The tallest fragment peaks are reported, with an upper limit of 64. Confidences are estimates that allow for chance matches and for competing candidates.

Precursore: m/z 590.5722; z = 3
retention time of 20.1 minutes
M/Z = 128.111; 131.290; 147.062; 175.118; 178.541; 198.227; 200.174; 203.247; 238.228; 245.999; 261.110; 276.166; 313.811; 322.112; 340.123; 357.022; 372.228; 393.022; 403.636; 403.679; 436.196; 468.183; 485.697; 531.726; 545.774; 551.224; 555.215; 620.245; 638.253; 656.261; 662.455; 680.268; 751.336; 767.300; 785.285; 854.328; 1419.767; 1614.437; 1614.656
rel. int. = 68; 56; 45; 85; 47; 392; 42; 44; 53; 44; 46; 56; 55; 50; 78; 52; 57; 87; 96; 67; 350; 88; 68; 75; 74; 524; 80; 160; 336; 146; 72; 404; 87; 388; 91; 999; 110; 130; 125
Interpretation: SDHQSTLM(ox)SSEDC(cam)TR
Confidence: confident
Mods: oxidation on M8 and carbamidomethylation on C13; Molecular formula: C66H108N22O31S2; Calculated monoisotopic mass: 1768.6992 Da; Matched intensity: 63%; Backbone bonds with an ion: 11 of 14
Identified fragments: 854.328 -> y7; 551.224 -> y4; 680.268 -> y5; 767.300 -> y6; 436.196 -> y3; 638.253 -> b6-H2O; 656.261 -> b6; 468.183 -> b4; 751.336 -> b7-H2O; 175.118 -> y1; 555.215 -> b5; 340.123 -> b3; 276.166 -> y2; 322.112 -> b3-H2O

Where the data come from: The sample was obtained from Schistosoma mansoni. Sample conditions: material: esophageal fragment of adult worm; time: adult, 45 days after mouse infection. Digest: trypsin. The mass spectrometer used for acquisition was Q Exactive HF.